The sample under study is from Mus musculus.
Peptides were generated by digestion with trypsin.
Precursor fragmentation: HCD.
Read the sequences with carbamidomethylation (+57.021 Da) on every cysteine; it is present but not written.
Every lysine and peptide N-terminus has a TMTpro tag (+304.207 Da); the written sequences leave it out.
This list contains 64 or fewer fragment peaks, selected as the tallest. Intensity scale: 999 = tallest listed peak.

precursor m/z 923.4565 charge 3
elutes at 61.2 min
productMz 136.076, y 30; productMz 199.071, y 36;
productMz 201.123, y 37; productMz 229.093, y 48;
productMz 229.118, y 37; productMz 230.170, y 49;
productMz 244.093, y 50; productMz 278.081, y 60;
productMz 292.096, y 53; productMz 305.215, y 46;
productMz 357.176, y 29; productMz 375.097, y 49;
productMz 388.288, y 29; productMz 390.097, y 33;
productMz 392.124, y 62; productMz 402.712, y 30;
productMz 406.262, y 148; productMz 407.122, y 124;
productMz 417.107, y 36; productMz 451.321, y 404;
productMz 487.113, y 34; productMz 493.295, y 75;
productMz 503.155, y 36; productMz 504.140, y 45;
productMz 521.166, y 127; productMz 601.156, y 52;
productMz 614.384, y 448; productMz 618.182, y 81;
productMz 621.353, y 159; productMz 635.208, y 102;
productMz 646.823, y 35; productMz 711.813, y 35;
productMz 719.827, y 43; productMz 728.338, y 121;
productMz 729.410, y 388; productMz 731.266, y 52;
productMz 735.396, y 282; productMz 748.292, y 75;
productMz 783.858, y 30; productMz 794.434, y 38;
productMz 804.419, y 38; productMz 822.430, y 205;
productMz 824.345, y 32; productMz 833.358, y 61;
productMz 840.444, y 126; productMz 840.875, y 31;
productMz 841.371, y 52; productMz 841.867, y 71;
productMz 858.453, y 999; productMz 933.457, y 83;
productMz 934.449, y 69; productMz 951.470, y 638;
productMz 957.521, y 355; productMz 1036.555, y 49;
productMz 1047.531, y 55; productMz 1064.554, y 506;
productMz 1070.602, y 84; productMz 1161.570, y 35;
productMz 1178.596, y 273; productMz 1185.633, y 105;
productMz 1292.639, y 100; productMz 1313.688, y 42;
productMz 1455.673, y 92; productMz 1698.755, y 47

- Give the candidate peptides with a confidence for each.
  TSQNSELNNM[Dioxidation]QDLVEDYK [0.90]

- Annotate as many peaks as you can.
  Y immonium	136.076
int(DL-CO)	201.123
int(NN)	229.093
int(DL)	229.118
int(QD)	244.093
int(NM[Dioxidation])	278.081
int(M[Dioxidation]Q)	292.096
tag ion	305.215
int(ELN)	357.176
int(NNM[Dioxidation])	392.124
b1	406.262
int(M[Dioxidation]QD)	407.122
y1	451.321
b2	493.295
int(NM[Dioxidation]QD)	521.166
y2	614.384
b3	621.353
y3	729.410
b4	735.396
a5	794.434
b5-H2O	804.419
b5	822.430
y4-H2O	840.444
y4	858.453
b6-H2O	933.457
b6-NH3	934.449
b6	951.470
y5	957.521
a7	1036.555
b7-NH3	1047.531
b7	1064.554
y6	1070.602
b8-NH3	1161.570
b8	1178.596
y7	1185.633
b9	1292.639
y8	1313.688
b10	1455.673
b12	1698.755

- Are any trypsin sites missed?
  No missed cleavages.